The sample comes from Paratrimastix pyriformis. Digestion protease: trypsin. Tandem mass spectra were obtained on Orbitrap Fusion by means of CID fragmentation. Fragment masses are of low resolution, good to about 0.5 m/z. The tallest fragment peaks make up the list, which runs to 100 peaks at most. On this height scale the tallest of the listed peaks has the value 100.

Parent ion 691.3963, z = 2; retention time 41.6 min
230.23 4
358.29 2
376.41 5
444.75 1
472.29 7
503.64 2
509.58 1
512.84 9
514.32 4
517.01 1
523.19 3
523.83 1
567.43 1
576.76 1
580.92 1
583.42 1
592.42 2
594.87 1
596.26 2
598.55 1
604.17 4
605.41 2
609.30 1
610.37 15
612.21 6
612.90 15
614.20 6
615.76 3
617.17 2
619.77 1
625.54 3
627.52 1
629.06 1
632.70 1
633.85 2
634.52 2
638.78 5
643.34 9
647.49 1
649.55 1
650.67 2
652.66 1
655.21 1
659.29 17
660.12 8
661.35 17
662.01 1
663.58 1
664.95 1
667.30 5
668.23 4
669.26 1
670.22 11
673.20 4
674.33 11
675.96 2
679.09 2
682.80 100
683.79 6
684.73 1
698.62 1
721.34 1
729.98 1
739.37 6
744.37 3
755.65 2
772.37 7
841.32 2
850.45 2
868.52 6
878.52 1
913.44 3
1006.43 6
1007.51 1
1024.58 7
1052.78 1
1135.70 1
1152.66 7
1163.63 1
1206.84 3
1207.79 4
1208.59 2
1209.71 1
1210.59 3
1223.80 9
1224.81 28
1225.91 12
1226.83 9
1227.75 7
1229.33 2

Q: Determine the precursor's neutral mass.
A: A neutral mass of 1380.778 Da follows from (m/z − 1.00728) × 2.

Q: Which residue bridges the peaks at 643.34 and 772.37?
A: The residue matching the gap of 129.03 is glutamate (E), residue mass 129.04.

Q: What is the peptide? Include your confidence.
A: {"(+229.16)-QREESFK(+229.16)": "99%"}

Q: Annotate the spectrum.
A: 512.84 y6++, 514.32 b2, 523.19 y2, 610.37 y3, 643.34 b3, 682.80 precursor-H2O++, 739.37 y4, 744.37 a4, 772.37 b4, 868.52 y5, 1024.58 y6

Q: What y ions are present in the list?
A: y2, y3, y4, y5 and y6.

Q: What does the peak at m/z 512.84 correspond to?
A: That's y6++ at m/z 512.84, in other words the last 6 residues (REESFK), charge 2+.